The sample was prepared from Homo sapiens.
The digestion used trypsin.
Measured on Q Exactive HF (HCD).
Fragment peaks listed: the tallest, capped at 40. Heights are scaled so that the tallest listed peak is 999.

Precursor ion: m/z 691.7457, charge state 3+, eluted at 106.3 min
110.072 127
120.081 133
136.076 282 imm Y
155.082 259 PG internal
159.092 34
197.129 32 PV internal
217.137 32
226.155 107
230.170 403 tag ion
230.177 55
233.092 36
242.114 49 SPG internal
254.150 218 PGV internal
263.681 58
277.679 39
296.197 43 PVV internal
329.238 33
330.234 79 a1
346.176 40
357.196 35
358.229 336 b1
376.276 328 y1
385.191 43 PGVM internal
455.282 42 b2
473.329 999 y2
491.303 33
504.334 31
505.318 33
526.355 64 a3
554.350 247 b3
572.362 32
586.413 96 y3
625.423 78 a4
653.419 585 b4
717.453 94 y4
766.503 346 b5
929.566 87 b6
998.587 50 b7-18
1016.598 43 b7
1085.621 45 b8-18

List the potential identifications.
[TMT6plex]-QPVVIYSSPGVMLPK[TMT6plex], firm

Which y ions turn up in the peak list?
y1, y2, y3 and y4.

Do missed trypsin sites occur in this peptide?
No site was missed.

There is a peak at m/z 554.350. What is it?
m/z 554.350 represents b3, namely the first 3 residues (QPV), charge 1+.